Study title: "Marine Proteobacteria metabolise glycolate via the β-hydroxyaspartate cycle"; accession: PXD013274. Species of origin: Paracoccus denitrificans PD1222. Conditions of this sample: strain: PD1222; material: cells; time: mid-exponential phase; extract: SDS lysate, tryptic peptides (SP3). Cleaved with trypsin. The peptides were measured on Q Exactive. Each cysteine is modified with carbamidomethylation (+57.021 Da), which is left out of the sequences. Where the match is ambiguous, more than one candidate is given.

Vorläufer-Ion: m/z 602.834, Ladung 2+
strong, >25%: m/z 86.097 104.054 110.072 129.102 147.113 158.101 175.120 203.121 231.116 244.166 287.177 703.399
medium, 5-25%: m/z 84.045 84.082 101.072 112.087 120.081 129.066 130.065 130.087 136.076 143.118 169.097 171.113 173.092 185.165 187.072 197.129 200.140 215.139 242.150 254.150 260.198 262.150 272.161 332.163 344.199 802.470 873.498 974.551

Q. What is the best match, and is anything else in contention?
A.
1) MVTAVATTSVPK | 99%

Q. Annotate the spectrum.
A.
- 147.11: y1
- 244.17: y2
- 703.40: y7
- 802.47: y8
- 873.50: y9
- 974.55: y10
- 231.12: b2
- 332.16: b3
- 129.10: y1-H2O
- 130.09: y1-NH3
- 203.12: a2
- 242.15: int. AVA
- 254.15: int. VTA-H2O
- 272.16: int. VTA
- 84.08: imm K-NH3
- 104.05: imm M

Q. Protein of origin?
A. Propionyl-CoA carboxylase (Pden_3637, A1B860), residues 396 to 407.

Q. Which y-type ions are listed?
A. y1, y2, y7, y8, y9 and y10.

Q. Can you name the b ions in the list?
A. b2 and b3.

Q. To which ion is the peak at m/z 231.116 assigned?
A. That peak, m/z 231.116, is b2: the first 2 residues (MV), charge 1+.